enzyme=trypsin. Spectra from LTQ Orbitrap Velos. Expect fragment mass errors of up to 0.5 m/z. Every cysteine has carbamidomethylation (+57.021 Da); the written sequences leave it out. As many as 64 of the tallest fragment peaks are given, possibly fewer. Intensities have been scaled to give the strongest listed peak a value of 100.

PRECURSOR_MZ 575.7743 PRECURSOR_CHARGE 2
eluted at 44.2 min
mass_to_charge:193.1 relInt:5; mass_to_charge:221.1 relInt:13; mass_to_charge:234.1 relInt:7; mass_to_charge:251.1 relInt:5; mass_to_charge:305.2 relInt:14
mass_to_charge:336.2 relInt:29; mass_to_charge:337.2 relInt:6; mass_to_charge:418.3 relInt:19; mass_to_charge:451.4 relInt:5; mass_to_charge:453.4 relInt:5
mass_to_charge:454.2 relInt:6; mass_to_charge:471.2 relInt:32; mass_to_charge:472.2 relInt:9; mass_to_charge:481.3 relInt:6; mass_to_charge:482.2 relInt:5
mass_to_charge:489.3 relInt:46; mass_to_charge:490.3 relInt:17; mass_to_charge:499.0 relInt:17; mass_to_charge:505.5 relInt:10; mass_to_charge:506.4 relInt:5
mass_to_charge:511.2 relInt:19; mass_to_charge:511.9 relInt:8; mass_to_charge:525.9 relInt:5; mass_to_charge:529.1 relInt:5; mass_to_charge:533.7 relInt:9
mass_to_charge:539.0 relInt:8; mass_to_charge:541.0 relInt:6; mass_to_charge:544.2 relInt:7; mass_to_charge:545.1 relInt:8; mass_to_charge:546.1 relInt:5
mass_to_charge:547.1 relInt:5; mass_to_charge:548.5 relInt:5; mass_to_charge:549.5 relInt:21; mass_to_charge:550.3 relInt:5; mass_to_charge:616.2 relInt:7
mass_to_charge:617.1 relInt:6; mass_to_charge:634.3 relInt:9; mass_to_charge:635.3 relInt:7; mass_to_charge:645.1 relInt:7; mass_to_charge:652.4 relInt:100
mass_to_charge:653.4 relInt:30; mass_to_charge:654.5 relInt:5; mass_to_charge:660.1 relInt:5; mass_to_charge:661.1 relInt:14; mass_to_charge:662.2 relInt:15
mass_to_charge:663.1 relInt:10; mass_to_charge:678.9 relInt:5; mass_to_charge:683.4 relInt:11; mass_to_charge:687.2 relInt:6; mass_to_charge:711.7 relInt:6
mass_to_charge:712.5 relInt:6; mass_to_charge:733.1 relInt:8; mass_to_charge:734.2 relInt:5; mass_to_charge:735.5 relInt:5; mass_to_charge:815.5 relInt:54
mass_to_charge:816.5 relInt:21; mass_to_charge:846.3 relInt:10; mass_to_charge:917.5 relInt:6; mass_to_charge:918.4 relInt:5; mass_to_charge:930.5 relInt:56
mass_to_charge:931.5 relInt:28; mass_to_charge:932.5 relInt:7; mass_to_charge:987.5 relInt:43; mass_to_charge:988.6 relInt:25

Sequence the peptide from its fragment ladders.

Charge 2+ and m/z 575.7743 put the neutral mass of the precursor at 1149.534 Da.

y ladder from the C-terminus, baseline water + proton = 19.018:
y2 234.1: +215.1 = a gap that may be K/Q + S, or N + T (this step gives no order)
y3 305.2: +71.1 = A
y4 418.3: +113.1 = L/I
y5 489.3: +71.0 = A
y6 652.4: +163.1 = Y
y7 815.5: +163.1 = Y
y8 930.5: +115.0 = D
y9 987.5: +57.0 = G
End of the y ladder to MH+: 163.0 = Y

b ions, from the N-terminus, starting at a proton (1.007):
b2 221.1: +220.1 = a gap that may be G + Y (this step gives no order)
b3 336.2: +115.1 = D
b5 662.2: +326.0 = a mass that would fit Y + Y
b7 846.3: +184.1 = a gap that may be A + L/I, or P + S (this step gives no order)
b8 917.5: +71.2 = A
Delta mass, final b ion to full peptide (MH+ minus water): 215.0 = a gap that may be K/Q + S, or N + T (this step gives no order)

So far the sequence reads YGDYYALA<215.1>, with masses in place of the unread parts. L stands for leucine or isoleucine, which have the same mass.

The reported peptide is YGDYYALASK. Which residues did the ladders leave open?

Gap 215.1 -> SK (215.127)
Peptide mass: 1149.534 Da (calculated).

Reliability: very strong, 99%
Fragment matches: a2 = 193.1, b2 = 221.1, y2 = 234.1, y3 = 305.2, b3 = 336.2, y4 = 418.3, a4 = 471.2, b4-H2O = 481.3, y5 = 489.3, y5 13C = 490.3, a5 or y6-H2O = 634.3, y6 = 652.4, y6 13C = 653.4, b5 = 662.2, y7 = 815.5, y7 13C = 816.5, b7 = 846.3, b8 = 917.5, y8 = 930.5, y8 13C = 931.5, y9 = 987.5, y9 13C = 988.6